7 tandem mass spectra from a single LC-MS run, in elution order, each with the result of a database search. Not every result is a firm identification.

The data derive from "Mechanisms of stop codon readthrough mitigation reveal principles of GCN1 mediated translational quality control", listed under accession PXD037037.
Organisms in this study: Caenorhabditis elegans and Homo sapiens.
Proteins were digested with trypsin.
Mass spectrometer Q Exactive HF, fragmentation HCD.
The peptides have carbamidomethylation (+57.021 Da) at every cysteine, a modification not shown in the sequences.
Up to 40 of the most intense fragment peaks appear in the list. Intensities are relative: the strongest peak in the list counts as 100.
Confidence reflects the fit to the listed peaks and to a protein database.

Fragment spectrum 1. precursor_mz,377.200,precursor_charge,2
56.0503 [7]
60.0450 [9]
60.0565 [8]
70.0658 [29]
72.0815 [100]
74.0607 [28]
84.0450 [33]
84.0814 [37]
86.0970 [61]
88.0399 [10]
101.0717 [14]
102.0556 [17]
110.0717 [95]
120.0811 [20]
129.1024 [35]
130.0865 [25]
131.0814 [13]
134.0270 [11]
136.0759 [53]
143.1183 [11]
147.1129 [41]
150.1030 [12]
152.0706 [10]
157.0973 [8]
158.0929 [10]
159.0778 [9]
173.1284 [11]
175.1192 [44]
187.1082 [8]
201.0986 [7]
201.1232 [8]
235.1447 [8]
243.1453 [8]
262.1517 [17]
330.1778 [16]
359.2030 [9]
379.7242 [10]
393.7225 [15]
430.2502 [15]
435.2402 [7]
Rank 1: no peptide assigned

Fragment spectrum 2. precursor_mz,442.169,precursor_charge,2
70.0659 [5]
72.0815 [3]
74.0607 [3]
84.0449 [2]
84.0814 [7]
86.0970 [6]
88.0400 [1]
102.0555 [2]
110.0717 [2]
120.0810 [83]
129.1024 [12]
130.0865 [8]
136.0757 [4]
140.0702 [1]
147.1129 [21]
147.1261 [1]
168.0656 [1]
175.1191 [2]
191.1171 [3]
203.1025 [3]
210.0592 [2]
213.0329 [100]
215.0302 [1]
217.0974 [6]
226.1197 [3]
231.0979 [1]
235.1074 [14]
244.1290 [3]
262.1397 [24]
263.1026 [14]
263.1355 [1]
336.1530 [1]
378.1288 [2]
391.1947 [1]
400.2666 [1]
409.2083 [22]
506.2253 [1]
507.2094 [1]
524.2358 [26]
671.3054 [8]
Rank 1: no reliable match

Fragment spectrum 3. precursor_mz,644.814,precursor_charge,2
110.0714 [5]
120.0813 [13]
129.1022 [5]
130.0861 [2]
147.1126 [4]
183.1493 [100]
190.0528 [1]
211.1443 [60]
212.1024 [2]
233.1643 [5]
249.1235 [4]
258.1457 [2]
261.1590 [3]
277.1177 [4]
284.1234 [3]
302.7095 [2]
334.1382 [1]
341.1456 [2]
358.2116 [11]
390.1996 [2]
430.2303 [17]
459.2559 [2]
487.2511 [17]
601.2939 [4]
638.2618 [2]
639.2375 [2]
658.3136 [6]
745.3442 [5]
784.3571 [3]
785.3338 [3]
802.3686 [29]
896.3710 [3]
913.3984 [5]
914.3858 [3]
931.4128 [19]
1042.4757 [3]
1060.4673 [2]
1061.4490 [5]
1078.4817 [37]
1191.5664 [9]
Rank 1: no confident match

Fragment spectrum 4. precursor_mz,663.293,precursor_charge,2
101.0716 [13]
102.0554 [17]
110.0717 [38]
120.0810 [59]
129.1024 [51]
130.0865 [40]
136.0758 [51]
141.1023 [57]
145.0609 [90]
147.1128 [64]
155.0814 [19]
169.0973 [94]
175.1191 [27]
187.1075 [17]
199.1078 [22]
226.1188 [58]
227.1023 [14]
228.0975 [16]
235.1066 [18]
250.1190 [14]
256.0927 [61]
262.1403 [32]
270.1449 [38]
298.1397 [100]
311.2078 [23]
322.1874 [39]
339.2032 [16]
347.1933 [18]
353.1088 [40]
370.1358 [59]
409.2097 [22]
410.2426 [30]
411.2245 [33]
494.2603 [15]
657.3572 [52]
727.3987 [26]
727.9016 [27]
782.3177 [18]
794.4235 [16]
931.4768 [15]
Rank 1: no peptide assigned

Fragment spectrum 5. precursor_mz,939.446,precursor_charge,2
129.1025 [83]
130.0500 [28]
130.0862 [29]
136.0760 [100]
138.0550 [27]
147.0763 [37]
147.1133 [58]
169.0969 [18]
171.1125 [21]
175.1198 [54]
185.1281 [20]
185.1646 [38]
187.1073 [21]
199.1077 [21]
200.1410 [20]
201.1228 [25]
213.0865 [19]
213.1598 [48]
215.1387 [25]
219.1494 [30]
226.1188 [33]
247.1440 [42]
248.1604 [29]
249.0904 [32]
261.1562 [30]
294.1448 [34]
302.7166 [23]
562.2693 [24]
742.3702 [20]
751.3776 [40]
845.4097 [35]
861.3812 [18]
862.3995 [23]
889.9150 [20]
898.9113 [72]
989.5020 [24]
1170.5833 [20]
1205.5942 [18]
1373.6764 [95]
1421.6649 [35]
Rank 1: no confident match

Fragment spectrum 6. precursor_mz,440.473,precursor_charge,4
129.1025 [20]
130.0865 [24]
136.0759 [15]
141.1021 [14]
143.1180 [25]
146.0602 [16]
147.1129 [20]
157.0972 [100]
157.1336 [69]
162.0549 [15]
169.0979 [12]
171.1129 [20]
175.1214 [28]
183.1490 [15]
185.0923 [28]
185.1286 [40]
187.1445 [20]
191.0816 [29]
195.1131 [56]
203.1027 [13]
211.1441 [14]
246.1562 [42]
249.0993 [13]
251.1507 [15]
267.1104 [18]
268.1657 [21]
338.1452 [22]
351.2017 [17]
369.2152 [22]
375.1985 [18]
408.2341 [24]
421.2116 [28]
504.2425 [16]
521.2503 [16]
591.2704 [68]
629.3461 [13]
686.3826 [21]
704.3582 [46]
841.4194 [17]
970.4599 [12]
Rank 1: no peptide assigned

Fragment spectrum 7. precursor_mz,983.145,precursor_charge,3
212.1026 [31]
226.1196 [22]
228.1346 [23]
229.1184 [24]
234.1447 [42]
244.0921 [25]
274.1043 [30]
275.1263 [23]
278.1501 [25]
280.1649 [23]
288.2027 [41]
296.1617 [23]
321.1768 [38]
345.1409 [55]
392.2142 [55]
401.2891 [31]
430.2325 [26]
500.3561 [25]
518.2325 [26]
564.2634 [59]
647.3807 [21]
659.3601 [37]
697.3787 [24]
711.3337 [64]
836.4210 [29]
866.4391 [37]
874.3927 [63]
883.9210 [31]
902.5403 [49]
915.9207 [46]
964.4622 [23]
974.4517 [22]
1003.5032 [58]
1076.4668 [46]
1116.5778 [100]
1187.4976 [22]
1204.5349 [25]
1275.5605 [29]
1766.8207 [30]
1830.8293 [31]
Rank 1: no reliable match